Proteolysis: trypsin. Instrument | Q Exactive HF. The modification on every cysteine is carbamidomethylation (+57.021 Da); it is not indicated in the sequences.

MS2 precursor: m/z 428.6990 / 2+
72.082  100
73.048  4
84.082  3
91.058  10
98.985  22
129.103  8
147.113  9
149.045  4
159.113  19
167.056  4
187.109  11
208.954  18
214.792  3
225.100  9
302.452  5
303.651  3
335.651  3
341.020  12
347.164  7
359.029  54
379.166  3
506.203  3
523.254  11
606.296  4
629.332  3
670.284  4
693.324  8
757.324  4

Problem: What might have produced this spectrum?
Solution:
1. VSM[Oxidation]M[Oxidation]QTK (prob. 99%)

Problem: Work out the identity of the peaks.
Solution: imm(V) (72.082), a2 (159.113), b2 (187.109), y4 (523.254), y1 (147.113), y1-18 (129.103), y6-64 (693.324), y6-64^2 (347.164), y6 (757.324), y5-64 (606.296), y6^2 (379.166), imm(K-17) (84.082), y5-64^2 (303.651), y5^2 (335.651)